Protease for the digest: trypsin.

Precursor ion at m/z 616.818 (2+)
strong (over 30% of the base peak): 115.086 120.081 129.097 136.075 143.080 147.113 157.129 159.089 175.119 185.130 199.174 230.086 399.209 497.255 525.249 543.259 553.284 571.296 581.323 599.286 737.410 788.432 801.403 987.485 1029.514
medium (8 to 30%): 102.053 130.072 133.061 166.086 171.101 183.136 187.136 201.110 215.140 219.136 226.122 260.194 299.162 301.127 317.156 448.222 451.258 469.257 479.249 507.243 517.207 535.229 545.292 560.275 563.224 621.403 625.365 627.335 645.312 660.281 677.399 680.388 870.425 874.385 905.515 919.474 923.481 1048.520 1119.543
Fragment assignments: immonium Y (136.075); y1 (147.113); b2 (185.130); y9^2 (560.275); y5 (625.365); y6 (788.432); b7 (874.385); y7 (919.474); y8 (1048.520); y9 (1119.543)
Peptide matches:
- LAEMYHELVK, 90%
Elemental formula: C56H89N13O16S
Theoretical neutral mass: 1231.6271 Da
Explained intensity: 15%
Cleavages seen: 7 of 9
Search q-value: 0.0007
Neutral mass: 1231.621 Da
Termini: one end was not made by the enzyme